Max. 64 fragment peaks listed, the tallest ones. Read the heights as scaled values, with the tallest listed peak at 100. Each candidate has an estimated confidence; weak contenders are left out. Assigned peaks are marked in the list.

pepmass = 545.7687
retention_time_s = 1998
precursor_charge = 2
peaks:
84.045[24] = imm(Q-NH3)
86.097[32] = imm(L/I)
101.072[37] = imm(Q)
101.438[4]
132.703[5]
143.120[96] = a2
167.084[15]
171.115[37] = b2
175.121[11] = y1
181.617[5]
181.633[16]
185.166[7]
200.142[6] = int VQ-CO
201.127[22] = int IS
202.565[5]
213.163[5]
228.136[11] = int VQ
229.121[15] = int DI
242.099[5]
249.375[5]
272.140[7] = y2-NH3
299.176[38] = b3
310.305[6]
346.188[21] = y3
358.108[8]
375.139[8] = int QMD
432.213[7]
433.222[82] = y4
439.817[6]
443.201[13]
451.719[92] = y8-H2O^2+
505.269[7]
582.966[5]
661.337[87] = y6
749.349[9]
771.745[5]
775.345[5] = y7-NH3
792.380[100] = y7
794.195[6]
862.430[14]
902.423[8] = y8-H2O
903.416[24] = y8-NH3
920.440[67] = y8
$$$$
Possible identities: {"AVQMDISGNR": 0.99}
Theoretical neutral mass: 1089.5237 Da
Precursor error: -0.8 ppm
Matched intensity: 84%
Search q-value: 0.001
Protein: Small ribosomal subunit protein eS7y (RPS7B, Q9M885)
Species: Arabidopsis thaliana
Neutral mass: 1089.523 Da
Peptide ends: one end was not made by the enzyme
Residues whose order the peaks leave open: A1-V2, D5-I6, G8-N9

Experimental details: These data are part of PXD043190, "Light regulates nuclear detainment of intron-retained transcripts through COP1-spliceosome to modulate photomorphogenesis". Sample origin: Arabidopsis thaliana. The protein sample was treated with trypsin for digestion. Spectra from Orbitrap Fusion, fragmentation method HCD.